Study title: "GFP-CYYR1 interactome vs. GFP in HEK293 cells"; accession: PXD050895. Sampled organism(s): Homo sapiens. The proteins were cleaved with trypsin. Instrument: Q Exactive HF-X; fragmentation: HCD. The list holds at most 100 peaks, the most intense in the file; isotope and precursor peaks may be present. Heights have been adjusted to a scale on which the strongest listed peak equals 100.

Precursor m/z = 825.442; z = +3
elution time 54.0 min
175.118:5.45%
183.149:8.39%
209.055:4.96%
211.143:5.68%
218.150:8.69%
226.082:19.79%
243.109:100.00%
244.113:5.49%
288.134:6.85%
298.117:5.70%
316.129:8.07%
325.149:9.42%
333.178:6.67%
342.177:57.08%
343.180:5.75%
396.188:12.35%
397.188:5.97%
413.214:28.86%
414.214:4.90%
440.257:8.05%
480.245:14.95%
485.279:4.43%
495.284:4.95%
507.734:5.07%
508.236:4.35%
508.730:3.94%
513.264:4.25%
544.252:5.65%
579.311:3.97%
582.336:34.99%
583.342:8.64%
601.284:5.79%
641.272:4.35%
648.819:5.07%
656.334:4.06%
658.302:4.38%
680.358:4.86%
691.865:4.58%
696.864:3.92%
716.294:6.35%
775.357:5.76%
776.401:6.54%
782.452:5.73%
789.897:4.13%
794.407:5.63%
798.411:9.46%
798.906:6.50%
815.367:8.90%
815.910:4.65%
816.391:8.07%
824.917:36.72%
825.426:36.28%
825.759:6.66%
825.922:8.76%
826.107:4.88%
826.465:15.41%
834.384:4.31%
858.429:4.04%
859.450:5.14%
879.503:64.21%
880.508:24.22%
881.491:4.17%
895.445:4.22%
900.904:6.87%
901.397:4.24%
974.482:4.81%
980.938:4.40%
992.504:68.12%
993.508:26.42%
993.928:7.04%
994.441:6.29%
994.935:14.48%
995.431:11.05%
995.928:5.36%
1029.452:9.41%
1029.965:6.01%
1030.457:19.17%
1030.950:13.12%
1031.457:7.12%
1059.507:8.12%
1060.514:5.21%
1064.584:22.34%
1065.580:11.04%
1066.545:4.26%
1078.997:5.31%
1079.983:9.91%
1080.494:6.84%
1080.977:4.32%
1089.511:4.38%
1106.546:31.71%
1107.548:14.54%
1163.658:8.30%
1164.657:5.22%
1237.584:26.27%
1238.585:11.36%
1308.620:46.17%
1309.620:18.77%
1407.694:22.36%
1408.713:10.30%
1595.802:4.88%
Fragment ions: y1 at 175.12, y5 at 485.28, y6 at 582.34, y8 at 782.45, y9 at 879.50, y9²⁺ at 440.26, y11 at 1064.58, y12 at 1163.66, b7 at 716.29, b8 at 815.37, b13²⁺ at 656.33, b16 at 1595.80, b16²⁺ at 798.41, y10-H2O²⁺ at 495.28, b14-H2O²⁺ at 696.86, b16-NH3²⁺ at 789.90, y6 iso1 at 583.34, b16²⁺ iso1 at 798.91, y9 iso1 at 880.51, y11 iso1 at 1065.58, y12 iso1 at 1164.66
Candidate sequences:
1) SSGEAFHVGKTPIVGQPSIPGGPVR | very strong
Elemental formula: C110H176N32O33
Monoisotopic mass: 2473.3078 Da
Bonds covered: 9 of 24
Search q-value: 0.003
From protein: Alpha-2-HS-glycoprotein (AHSG, P12763)
Species: Bos taurus
Measured neutral mass: 2473.304 Da
Order not shown by the fragments: S1-H7, G9-I13, G15-Q16, S18-I19, G21-V24